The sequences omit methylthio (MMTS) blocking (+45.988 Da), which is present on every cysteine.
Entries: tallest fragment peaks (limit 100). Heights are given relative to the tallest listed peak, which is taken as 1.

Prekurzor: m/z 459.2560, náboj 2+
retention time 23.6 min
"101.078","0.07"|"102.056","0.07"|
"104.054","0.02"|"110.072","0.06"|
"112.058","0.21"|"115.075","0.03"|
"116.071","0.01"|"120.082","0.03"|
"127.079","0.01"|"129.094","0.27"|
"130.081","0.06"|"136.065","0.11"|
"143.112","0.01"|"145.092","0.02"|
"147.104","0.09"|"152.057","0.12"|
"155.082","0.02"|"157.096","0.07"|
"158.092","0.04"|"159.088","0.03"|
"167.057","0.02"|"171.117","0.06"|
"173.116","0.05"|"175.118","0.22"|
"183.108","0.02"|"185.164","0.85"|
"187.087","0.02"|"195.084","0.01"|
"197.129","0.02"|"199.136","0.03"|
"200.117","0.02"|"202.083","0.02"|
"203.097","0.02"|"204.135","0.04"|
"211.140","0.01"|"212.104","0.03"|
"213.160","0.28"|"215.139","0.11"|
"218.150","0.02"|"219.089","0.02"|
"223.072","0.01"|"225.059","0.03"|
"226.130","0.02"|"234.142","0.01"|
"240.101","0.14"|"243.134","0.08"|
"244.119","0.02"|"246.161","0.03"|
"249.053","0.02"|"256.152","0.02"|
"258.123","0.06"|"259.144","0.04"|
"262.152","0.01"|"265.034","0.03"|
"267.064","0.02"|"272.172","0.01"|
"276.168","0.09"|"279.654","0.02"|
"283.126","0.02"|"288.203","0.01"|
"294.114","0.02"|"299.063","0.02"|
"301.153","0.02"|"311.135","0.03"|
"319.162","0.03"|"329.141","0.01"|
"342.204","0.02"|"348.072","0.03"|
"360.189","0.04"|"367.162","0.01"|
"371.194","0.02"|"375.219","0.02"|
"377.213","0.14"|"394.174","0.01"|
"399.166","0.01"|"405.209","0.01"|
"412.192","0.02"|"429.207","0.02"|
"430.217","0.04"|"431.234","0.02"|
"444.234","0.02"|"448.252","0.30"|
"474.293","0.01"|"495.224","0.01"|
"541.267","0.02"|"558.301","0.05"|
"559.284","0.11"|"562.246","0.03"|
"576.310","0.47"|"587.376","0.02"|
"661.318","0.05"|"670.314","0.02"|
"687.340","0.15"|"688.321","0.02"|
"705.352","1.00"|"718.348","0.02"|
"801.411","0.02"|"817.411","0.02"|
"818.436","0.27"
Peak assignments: 705.352 (y6), 185.164 (a2), 576.310 (y5), 448.252 (y4), 213.160 (b2), 818.436 (y7), 175.118 (y1), 687.340 (y6-H2O), 377.213 (y3), 215.139 (internal LE-CO), 559.284 (y5-NH3), 276.168 (y2), 243.134 (internal LE), 102.056 (immonium E), 558.301 (y5-H2O), 158.092 (y1-NH3), 259.144 (y2-NH3), 360.189 (y3-NH3), 371.194 (internal LEQ), 279.654 (y5-H2O++), 688.321 (y6-NH3), 301.153 (internal QAT), 342.204 (b3), 801.411 (y7-NH3)
Best hit: VLEQATTR
Est. probability: 99%
Competing matches: nothing close
Mods: none
Cleavages seen: 7 of 7

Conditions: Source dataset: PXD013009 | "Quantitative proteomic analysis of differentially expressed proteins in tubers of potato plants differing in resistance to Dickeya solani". Species sampled: Solanum tuberosum. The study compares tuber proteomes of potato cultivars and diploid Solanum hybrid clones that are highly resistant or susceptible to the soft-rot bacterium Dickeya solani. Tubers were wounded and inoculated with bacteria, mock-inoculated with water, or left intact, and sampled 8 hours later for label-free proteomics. Recorded for this sample: material: tuber tissue. Digested with trypsin. MS/MS acquired on Q Exactive.